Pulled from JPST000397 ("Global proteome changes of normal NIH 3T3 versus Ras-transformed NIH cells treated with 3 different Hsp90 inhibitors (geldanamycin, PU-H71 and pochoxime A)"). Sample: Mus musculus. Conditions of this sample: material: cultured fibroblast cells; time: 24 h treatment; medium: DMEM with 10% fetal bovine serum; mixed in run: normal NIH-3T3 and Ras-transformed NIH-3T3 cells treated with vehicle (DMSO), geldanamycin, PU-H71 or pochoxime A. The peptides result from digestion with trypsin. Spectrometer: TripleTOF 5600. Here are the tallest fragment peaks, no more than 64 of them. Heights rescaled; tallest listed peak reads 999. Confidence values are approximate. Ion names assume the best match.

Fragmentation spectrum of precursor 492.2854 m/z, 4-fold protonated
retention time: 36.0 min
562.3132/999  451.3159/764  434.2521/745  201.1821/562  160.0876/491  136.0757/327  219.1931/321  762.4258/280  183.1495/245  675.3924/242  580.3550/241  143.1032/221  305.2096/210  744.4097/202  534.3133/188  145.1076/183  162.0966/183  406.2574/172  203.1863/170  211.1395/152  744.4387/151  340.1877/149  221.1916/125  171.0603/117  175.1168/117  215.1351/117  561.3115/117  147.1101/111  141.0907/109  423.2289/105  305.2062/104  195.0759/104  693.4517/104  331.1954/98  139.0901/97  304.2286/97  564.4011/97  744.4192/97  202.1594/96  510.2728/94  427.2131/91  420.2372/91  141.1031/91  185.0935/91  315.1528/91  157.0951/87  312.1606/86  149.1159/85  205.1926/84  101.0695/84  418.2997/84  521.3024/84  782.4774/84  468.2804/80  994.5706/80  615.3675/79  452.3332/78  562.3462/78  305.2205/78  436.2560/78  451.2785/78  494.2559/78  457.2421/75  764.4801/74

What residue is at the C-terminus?
It is lysine (K).

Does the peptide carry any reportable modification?
Yes (an iTRAQ 8-plex tag on the N-terminus and an iTRAQ 8-plex tag on K12).

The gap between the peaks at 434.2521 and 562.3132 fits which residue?
The gap amounts to 128.0611; the matching residue is glutamine (Q) at residue mass 128.0586.

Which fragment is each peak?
[(451.32, "y1"), (580.36, "y2"), (693.45, "y3"), (764.48, "y4"), (994.57, "y6"), (434.25, "b1"), (562.31, "b2"), (675.39, "b3"), (762.43, "b4"), (562.35, "y2-H2O"), (744.42, "b4-H2O"), (406.26, "a1"), (534.31, "a2"), (340.19, "internal PLE"), (427.21, "internal SPLE"), (101.07, "imm(Q)"), (305.21, "whole tag")]

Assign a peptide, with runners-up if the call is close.
[iTRAQ8plex]-EQISPLETALEK[iTRAQ8plex] (99%)